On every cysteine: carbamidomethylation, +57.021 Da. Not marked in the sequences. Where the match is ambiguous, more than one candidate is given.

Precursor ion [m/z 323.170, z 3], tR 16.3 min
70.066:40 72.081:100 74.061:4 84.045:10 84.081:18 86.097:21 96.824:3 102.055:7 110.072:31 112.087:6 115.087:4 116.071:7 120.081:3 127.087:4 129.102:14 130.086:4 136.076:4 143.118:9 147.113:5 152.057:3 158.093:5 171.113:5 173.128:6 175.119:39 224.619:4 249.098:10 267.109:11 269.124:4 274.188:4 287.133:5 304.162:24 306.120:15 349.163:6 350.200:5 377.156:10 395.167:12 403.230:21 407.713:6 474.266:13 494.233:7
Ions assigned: {"imm V": 72.081, "y1": 175.119, "imm H": 110.072, "y2": 304.162, "y3": 403.230, "b3-H2O": 306.120, "y4": 474.266, "b4": 395.167, "b2": 267.109, "b4-H2O": 377.156, "b2-H2O": 249.098, "imm E-H2O": 84.045, "int. AV-CO": 143.118, "a1": 102.055, "b5": 494.233, "imm R-NH3": 112.087, "int. AV": 171.113, "y2-NH3": 287.133, "y1-NH3": 158.093}
Plausible peptides:
  EHGAVAVER (high)
Mods: none | Chemical formula: C40H66N14O14 | Explained intensity: 66% | Bonds covered: 6 of 8 | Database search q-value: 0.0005 | Protein: NSFL1 cofactor p47 (NSFL1C, Q9UNZ2) | Protein positions: 128-136 | Species: Homo sapiens

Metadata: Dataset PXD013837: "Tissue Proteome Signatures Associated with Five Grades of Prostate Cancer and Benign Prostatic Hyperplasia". The sample derives from Homo sapiens. Label-free proteomics profiled prostate tissues from prostate cancer patients across five Gleason-based grades relative to benign prostatic hyperplasia to find proteins that separate low and high grade disease. This deposit contains only the five benign prostatic hyperplasia tissues. Recorded for this sample: material: prostate tissue; clinical group: benign prostatic hyperplasia. Cleavage enzyme: trypsin. The instrument was Q Exactive, and the fragmentation method was HCD.